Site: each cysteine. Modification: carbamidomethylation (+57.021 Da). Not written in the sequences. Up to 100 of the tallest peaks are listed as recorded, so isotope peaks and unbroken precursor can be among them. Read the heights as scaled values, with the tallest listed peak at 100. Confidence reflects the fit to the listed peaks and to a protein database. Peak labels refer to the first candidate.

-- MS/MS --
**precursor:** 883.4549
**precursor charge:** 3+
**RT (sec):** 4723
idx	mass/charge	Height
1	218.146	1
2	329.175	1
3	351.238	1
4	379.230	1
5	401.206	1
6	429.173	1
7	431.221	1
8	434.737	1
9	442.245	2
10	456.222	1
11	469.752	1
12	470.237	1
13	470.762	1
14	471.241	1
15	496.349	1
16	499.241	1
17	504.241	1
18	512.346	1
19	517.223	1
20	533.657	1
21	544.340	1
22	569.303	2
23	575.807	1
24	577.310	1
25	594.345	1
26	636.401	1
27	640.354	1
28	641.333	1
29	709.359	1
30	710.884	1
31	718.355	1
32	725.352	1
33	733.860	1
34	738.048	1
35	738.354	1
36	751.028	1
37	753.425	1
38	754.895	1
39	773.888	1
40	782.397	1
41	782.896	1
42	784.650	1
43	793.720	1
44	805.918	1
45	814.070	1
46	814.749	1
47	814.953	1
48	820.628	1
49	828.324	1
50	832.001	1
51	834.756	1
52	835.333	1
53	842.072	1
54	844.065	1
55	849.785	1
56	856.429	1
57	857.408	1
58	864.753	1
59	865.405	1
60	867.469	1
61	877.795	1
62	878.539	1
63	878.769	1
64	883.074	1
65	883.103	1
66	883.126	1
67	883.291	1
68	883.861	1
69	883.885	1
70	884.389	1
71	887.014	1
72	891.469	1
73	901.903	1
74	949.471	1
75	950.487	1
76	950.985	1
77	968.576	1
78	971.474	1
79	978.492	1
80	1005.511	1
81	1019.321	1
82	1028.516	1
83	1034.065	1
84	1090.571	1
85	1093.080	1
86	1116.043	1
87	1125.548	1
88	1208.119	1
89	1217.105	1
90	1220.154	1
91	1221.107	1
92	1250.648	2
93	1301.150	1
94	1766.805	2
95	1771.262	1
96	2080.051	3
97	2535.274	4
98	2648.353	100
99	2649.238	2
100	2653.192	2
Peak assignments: y2+ +AK = 218.146, y8+ = 950.487, y11+ +TKA = 1250.648, y13++ +TD = 733.860, y14++ +P = 782.397, y19+ = 2080.051, y23+ = 2535.274, b4+ = 470.237, b5+ +V = 569.303, b6+ +A = 640.354, b7+ +I = 753.425, b8+ +N = 867.469, b19++ = 1028.516, y13-NH3++ = 725.352, y14-NH3++ = 773.888, b15-NH3++ = 805.918, a4+ = 442.245, precursor+ = 2648.353, y14++ isotope = 782.896
Potential peptides:
#1 LPCVVAINAFPTDTKAELDFVEAK (60%)
#2 another sequence or form (40%)

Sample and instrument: The digestion used trypsin.